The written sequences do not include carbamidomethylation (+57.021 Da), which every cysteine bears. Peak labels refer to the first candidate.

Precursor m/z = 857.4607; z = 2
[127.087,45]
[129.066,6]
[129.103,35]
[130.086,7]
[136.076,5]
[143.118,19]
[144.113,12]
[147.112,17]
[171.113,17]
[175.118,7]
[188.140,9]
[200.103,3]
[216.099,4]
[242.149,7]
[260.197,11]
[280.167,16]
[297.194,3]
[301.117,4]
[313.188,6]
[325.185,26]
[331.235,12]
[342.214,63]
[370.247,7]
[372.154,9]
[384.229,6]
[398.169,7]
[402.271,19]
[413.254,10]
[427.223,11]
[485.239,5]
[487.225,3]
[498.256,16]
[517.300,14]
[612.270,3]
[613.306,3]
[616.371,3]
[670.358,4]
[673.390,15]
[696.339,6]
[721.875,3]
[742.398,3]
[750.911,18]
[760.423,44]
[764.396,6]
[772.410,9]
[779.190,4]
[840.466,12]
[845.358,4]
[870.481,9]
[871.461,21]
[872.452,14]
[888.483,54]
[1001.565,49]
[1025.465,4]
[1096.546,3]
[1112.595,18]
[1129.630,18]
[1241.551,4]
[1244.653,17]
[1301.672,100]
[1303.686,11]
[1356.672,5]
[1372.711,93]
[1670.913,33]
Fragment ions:
m/z 147.112: y1 +K
m/z 260.197: y2 +I
m/z 331.235: y3 +A
m/z 402.271: y4 +A
m/z 517.300: y5 +D
m/z 616.371: y6 +V
m/z 673.390: y7 +G
m/z 760.423: y8 +S
m/z 888.483: y9 +Q
m/z 1001.565: y10 +I
m/z 1129.630: y11 +Q
m/z 1244.653: y12 +D
m/z 1301.672: y13 +G
m/z 1372.711: y14 +A
m/z 772.410: y15++ +K(+43.01)
m/z 171.113: b2 +GL
m/z 342.214: b3 +K(+43.01)
m/z 413.254: b4 +A
m/z 129.103: y1-H2O
m/z 130.086: y1-NH3
m/z 871.461: y9-NH3
m/z 1112.595: y11-NH3
m/z 325.185: b3-NH3
m/z 696.339: b7-NH3
m/z 143.118: a2
m/z 129.066: int(AG)
m/z 216.099: int(QS)
m/z 242.149: int(QI)
m/z 301.117: int(GDQ)
m/z 372.154: int(AGDQ)
m/z 485.239: int(DQIQ)
Match: GLK(+43.01)AGDQIQSGVDAAIK (probable)
Mods: carbamylation on K3; Monoisotopic mass: 1712.9057 Da; Share of listed intensity explained: 71%; From protein: Large ribosomal subunit protein uL2 (rplB, A0AA42R262); Protein positions: 109-125; Species: Enterobacter cloacae; Observed mass: 1712.907 Da; Stretches of unproven order: G1-L2

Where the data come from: The sample comes from Enterobacter cloacae. Proteolysis was carried out with trypsin. The instrument was Q Exactive Plus. Processing: isotope clusters collapsed and converted to charge 1; other peaks left as measured.